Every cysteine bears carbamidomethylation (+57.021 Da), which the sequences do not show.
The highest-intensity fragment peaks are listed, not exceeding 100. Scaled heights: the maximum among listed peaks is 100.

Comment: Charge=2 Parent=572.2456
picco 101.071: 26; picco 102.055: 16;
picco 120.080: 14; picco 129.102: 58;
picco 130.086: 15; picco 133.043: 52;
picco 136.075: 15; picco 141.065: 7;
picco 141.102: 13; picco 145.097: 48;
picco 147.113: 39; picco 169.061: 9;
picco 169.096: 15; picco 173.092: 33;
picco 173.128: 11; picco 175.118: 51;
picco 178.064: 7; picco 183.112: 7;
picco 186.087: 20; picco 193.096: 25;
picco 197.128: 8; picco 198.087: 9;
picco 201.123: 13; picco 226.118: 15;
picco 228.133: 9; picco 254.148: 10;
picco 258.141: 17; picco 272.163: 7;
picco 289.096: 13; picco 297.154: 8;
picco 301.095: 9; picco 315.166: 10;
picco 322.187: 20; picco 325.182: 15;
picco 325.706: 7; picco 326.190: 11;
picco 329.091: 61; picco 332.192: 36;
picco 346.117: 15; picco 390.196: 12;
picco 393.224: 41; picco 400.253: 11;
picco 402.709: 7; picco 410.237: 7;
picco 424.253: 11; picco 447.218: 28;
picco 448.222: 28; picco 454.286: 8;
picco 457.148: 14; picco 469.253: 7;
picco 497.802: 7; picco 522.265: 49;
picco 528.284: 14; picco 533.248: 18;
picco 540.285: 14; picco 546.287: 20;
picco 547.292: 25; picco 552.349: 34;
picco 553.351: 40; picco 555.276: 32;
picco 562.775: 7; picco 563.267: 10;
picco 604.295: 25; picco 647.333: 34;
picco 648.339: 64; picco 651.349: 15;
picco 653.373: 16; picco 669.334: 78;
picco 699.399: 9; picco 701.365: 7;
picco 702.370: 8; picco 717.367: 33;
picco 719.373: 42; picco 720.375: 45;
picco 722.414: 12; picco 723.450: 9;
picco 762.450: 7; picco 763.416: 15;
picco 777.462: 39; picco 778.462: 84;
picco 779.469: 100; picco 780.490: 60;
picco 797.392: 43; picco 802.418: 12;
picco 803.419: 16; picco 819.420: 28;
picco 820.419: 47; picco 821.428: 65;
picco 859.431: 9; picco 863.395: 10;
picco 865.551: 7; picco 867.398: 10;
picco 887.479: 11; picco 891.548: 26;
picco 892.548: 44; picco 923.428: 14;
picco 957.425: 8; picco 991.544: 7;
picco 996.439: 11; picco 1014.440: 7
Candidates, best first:
#1 EGCQFEAFR | 99%
Molecular formula: C49H70N14O16S; Calculated mass: 1142.4815 Da; Mass error: -4.2 ppm; Explained intensity: 22%; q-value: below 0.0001; Precursor neutral mass: 1142.477 Da; Stretches of unproven order: none
Marked peaks: 175.118 y1, 322.187 y2, 393.224 y3, 522.265 y4, 669.334 y5, 797.392 y6, 957.425 y7, 1014.440 y8, 390.196 y6-H2O^2, 996.439 y8-H2O, 169.061 b2-H2O, 329.091 b3-H2O, 457.148 b4-H2O, 102.055 a1, 101.071 Q immonium, 120.080 F immonium, 133.043 C(cam) immonium
Probably co-isolated: VGTGIIAGGPM(ox)R/2 at m/z 572.81, with 315.166 b4, 533.248 y5, 717.367 y7, 887.479 y9

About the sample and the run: enzyme=trypsin. How were the spectra acquired? On Orbitrap Exploris 480, using HCD.